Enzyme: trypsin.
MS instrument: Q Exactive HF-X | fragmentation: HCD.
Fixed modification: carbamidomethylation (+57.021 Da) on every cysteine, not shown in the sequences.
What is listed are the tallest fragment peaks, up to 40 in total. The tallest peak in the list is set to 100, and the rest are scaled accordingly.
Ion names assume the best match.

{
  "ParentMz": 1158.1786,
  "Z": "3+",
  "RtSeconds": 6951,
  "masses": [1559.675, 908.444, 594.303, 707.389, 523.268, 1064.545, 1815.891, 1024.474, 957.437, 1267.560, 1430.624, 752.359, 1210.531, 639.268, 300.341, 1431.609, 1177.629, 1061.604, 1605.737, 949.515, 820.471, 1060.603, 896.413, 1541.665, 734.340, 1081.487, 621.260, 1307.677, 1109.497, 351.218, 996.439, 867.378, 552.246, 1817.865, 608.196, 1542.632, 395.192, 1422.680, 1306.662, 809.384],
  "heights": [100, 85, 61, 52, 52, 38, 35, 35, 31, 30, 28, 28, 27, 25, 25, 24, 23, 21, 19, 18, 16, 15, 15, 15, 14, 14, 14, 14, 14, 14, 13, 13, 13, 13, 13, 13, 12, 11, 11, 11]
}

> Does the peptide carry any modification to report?
Yes, it is modified: phosphorylation on S19 and a SILAC label on K33.

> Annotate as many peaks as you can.
351.218 = y3 +AEK[Label:2H(4)]; 523.268 = y5 +GD; 594.303 = y6 +A; 707.389 = y7 +L; 820.471 = y8 +I; 949.515 = y9 +E; 1064.545 = y10 +D; 1177.629 = y11 +L; 1306.662 = y12 +E; 957.437 = y17(2+); 552.246 = b5; 639.268 = b6 +S; 752.359 = b7 +L; 809.384 = b8 +G; 896.413 = b9 +S; 1024.474 = b11 +GA; 1081.487 = b12 +G; 1210.531 = b13 +E; 1267.560 = b14 +G; 1430.624 = b15 +Y; 1559.675 = b16 +E; 1605.737 = y15-98; 1815.891 = y17-98; 908.444 = y17-98(2+); 621.260 = b6-18; 734.340 = b7-18; 1541.665 = b16-18; 608.196 = int. PIS[Phospho]DD

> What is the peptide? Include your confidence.
LDDAHSLGSGAGEGYEPIS[Phospho]DDELDEILAGDAEK[Label:2H(4)], probability 99%

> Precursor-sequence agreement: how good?
The theoretical m/z is 1158.1749, which gives an error of +3.2 ppm.

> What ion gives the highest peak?
m/z 1559.675 is labelled b16, which refers to the first 16 residues (LDDAHSLGSGAGEGYE), charge 1+.

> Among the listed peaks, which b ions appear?
b5, b6, b7, b8, b9, b11, b12, b13, b14, b15 and b16.

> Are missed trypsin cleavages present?
Count: 0.